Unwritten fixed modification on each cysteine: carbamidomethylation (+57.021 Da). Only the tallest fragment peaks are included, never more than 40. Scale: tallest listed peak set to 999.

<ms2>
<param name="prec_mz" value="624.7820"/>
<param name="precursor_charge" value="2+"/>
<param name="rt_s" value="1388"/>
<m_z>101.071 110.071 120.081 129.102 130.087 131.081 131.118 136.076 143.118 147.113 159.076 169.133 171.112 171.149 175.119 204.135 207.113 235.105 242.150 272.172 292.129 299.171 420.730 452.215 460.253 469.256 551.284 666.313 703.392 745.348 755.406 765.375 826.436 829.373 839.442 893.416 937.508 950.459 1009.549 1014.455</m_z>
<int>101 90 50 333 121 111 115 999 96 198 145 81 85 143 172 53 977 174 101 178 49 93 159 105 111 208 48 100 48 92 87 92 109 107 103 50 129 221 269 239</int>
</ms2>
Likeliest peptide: AYGGAYDVM[Oxidation]ASK
Certainty: near certain, 99%
Lower-ranked matches: n/a
PTMs: oxidation on M9
Elemental formula: C54H81N13O19S
Error: +0.2 ppm
Matched intensity: 60%
Bonds covered: 7 of 11
Taxon: Myxococcus xanthus
Precursor neutral mass: 1247.549 Da
Order not shown by the fragments: A1-Y2, G4-A5, M9-S11
Identified fragments:
- 147.113: y(1) +K
- 452.215: y(4) +M[Oxidation]AS
- 551.284: y(5) +V
- 666.313: y(6) +D
- 829.373: y(7) +Y
- 1014.455: y(10) +GGA
- 235.105: b(2) +AY
- 292.129: b(3) +G
- 129.102: y(1)-H2O
- 130.087: y(1)-NH3
- 765.375: y(7)-CH4SO
- 950.459: y(10)-CH4SO
- 207.113: a(2)
- 131.081: internal AS-CO
- 159.076: internal AS
- 136.076: Y immonium

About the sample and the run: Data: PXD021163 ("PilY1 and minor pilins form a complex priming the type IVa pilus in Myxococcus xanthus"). The biological source of the sample is Myxococcus xanthus DK 1622. Sample conditions: strain: DK1622 derivative. Peptides were generated by digestion with trypsin. Measured on Q Exactive.